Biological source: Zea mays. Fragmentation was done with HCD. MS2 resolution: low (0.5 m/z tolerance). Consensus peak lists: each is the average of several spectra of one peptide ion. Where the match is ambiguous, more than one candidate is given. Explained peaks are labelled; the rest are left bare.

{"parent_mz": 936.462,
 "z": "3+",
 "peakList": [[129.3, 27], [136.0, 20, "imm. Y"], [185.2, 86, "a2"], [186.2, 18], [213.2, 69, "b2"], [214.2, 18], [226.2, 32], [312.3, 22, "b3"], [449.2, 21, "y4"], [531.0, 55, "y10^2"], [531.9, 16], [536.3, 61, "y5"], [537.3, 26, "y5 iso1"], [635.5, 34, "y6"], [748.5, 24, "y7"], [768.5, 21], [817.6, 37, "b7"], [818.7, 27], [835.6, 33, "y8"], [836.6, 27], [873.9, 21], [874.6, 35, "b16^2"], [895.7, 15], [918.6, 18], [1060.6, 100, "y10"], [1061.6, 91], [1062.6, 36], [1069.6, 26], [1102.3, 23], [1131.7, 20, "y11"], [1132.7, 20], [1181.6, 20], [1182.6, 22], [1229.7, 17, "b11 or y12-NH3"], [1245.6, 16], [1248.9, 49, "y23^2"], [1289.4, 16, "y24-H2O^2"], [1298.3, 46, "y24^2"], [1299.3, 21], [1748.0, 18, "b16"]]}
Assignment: VIVYEGRPSIDC[Carbamidomethyl]TAN[Deamidated]APQSLVSGMNK
Confidence: 0.55
Other contenders: VIVYEGRPSIDC[Carbamidomethyl]TANAPQ[Deamidated]SLVSGMNK 0.35
Too few site-determining ions to place the modification firmly.